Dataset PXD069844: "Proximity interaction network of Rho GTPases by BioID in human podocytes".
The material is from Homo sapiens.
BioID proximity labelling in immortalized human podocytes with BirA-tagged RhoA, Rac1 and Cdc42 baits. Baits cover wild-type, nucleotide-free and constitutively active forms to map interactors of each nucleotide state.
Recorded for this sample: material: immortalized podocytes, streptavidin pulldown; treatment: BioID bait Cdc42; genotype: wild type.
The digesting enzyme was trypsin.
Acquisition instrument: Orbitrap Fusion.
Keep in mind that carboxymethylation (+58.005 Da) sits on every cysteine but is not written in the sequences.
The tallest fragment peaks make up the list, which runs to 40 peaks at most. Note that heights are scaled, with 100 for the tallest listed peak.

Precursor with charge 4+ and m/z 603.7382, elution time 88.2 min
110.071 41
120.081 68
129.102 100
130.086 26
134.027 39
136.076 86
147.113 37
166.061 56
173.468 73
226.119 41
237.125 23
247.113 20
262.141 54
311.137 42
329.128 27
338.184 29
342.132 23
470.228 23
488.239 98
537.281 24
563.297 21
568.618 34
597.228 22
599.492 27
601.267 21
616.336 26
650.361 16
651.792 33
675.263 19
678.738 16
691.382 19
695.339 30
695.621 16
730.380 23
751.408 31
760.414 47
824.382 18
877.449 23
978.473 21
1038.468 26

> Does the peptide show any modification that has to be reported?
Yes, list formylation on the N-terminus.

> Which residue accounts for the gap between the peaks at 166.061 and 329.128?
The two peaks differ by 163.067; this matches tyrosine (Y), residue mass 163.063.

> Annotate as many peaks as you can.
Imm-H 110.071
Imm-F 120.081
y_1-H2O 129.102
y_1-NH3 130.086
Imm-Y 136.076
y_1 147.113
b_1 166.061
y_2 262.141
b_2 329.128
int. PED 342.132
y_4-H2O 470.228
y_4 488.239
prec-NH3^4+ 599.492
y_9^2+ 601.267
y_5 616.336
y_10^2+ 651.792
b_5 675.263
b_10-H2O^2+ 678.738
y_6 730.380
y_7 877.449
y_8 1038.468

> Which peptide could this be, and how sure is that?
[Formyl]-HYCGKCCLTYCFNKPEDK - 90%

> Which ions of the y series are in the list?
y1, y2, y4, y5, y6, y7, y8, y9 and y10.

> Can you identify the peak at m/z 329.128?
Ion b_2 is the peak at m/z 329.128: the first 2 residues (HY), charge 1+.